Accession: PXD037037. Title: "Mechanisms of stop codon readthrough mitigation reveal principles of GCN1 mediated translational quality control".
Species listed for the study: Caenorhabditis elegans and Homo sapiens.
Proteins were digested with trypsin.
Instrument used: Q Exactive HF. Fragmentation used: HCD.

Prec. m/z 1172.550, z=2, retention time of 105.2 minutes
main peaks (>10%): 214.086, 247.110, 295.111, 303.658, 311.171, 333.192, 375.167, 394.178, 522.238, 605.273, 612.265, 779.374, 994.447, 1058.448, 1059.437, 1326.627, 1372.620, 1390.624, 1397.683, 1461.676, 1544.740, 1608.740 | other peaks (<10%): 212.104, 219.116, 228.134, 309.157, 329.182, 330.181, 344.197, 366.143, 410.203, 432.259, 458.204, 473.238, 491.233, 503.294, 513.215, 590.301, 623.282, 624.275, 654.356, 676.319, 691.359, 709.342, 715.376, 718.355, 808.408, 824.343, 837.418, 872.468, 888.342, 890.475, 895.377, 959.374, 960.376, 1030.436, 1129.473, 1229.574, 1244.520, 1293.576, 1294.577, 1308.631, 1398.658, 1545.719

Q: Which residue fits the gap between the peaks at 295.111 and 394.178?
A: That is a gap of 99.067, so it matches valine (V) (residue mass 99.068).

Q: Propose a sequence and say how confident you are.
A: FM(ox)VQTIFAPPNTSDM(ox)EAVWK
Est. probability: 0.99

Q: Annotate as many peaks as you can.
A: 1390.624 [y12], 1326.627 [y12-64], 295.111 [b2], 394.178 [b3], 612.265 [internal-PPNTSD], 1608.740 [y14], 1461.676 [y13], 522.238 [b4], 375.167 [internal-M(ox)VQ], 779.374 [y6], 605.273 [b5-18], 333.192 [y2], 1544.740 [y14-64], 311.171 [internal-VQT-18], 1372.620 [y12-18], 623.282 [b5], 410.203 [internal-PPNT], 715.376 [y6-64], 718.355 [b6-18], 890.475 [b8-64], 309.157 [internal-PPN], 329.182 [internal-VQT], 1294.577 [y11 iso1], 330.181 [b3-64], 1293.576 [y11], 1229.574 [y11-64], 432.259 [y3], 503.294 [y4]

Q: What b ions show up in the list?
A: b2, b3, b4 and b5.

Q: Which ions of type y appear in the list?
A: y2, y3, y4, y6, y11, y12, y13 and y14.